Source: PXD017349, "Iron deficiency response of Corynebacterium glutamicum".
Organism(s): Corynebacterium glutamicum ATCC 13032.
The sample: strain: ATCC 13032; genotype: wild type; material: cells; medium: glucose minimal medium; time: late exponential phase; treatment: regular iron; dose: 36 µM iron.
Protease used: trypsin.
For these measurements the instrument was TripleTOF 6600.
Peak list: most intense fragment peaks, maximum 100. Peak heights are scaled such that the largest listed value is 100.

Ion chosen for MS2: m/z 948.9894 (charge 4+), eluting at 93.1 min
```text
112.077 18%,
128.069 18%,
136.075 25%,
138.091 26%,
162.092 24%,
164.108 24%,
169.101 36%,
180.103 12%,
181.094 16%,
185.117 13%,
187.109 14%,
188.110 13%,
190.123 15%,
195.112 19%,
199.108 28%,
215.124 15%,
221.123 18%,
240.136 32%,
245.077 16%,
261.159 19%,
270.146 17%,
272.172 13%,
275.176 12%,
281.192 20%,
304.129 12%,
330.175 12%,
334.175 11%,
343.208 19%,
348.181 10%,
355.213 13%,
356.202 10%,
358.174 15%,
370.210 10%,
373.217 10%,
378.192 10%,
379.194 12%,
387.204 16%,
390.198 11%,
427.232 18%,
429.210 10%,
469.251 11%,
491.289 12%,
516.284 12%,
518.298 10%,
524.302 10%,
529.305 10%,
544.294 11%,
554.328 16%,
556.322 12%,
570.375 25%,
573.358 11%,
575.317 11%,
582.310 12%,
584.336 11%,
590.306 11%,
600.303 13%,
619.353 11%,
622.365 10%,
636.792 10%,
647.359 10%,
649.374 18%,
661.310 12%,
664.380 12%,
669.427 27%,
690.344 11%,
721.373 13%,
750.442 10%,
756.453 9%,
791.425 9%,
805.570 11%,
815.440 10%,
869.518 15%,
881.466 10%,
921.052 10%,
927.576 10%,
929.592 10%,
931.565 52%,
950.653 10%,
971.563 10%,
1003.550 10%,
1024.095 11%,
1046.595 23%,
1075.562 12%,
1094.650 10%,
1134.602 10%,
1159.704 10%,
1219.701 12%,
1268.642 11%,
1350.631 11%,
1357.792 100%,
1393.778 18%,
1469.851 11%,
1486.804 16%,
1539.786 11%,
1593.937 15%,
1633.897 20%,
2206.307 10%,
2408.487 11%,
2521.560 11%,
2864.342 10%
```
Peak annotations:
y2 +PR: 272.172
y3 +A: 343.208
y5 +VK: 570.375
y8 +YVV: 931.565
y9 +D: 1046.595
y10 +I: 1159.704
y12 +PT: 1357.792
y13 +E: 1486.804
y14 +F: 1633.897
b5: 518.298
b6 +T: 619.353
y11-NH3++: 622.365
int. PAA: 240.136
int. TPA: 270.146
int. IGY: 334.175
int. PAAF: 387.204
immonium Y: 136.075
Matches:
1. LAIGYTLDEITNDITGETPAAFEPTIDYVVVKAPR	strong
Modifications: none | Error: -5.9 ppm | Cleavages seen: 11 of 34